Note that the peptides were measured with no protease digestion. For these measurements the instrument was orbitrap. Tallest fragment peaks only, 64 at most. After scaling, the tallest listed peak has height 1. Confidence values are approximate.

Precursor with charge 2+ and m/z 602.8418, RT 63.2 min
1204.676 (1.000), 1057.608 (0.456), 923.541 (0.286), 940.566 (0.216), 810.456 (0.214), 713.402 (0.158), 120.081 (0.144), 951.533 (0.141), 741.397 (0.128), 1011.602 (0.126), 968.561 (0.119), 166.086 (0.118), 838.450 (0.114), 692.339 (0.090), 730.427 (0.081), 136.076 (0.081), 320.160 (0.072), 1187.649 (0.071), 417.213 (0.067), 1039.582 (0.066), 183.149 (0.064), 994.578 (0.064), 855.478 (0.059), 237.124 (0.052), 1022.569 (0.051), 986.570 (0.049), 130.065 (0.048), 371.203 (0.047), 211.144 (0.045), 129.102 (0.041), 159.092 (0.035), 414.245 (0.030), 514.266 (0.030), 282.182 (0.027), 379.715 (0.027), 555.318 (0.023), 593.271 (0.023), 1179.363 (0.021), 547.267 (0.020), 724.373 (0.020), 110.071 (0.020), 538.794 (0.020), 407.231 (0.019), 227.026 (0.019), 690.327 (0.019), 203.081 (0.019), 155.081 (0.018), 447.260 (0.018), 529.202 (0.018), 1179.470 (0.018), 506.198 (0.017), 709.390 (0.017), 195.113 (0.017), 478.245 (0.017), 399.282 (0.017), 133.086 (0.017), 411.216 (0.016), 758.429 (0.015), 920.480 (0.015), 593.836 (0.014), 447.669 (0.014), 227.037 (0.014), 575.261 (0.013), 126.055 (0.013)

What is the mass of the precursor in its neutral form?
M = (m/z − 1.00728) × 2 = 1203.669 Da.

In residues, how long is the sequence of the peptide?
Residue count: 9.

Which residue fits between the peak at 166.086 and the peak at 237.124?
The spacing comes out at 71.038. That corresponds to alanine (A), residue mass 71.037.

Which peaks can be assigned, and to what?
166.09	y1 +F
237.12	y2 +A
447.26	y4 +PL
920.48	y7 +RMW
538.79	y8++ +R
758.43	b5
379.72	b5++
855.48	b6 +P
968.56	b7 +L
555.32	b4-NH3
741.40	b5-NH3
371.20	b5-NH3++
838.45	b6-NH3
951.53	b7-NH3
1022.57	b8-NH3
730.43	a5
940.57	a7
593.84	precursor-H2O++
1204.68	precursor
282.18	int. PLA
120.08	imm F
159.09	imm W

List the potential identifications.
- KRRMWPLAF (99%)
Likely also present: KYWDVPPPGF (2+, m/z 603.30): y3 320.16, y4 417.21, b3 478.25, y5 514.27, b4 593.27, b5 692.34